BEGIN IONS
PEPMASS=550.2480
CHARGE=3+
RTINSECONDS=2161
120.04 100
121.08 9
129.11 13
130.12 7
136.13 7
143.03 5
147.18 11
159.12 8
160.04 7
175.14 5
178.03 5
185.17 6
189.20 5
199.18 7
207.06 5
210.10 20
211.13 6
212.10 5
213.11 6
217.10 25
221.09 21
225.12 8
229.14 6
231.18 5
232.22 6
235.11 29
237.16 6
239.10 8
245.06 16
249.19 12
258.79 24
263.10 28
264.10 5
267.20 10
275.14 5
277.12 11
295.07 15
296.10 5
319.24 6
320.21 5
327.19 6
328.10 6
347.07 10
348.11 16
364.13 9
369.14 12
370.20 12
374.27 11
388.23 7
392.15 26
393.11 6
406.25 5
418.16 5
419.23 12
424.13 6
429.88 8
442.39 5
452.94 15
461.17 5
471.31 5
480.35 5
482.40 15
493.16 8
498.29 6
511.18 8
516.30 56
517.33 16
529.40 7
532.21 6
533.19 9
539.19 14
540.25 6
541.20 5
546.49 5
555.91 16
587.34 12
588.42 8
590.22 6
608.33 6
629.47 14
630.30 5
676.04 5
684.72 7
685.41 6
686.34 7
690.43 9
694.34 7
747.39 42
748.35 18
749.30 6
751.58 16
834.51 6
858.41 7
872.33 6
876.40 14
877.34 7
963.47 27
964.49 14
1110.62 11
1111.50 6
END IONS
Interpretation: M(+15.99)GKPSAPQEAEDNMK
Match confidence: more likely than not
Runners-up: MGKPSAPQEAEDNM(+15.99)K (less likely)
Source protein: LEM domain-containing protein 2 (LEMD2, Q8NC56) | Location: 233-247
Interpreted peaks for the leading candidate: 120.04 [a1], 129.11 [y1-H2O], 147.18 [y1], 374.27 [y3-H2O], 392.15 [y3], 393.11 [y3 isotope], 629.47 [b12^2+], 685.41 [b7], 686.34 [b13^2+], 690.43 [y6-NH3], 751.58 [y14^2+]

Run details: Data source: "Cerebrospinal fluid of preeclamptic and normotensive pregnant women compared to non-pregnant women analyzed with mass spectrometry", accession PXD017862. In terms of species, the sample is from Homo sapiens. CSF (1 mL) taken before anesthetic administration, centrifuged within one hour, stored at -80 °C; label-free LC-MS/MS on an Orbitrap Fusion Lumos. The sample: material: cerebrospinal fluid; clinical group: preeclampsia. The proteins had been digested by trypsin. These spectra were measured on Orbitrap Fusion Lumos. The fragment scans are low resolution (about ±0.5 m/z).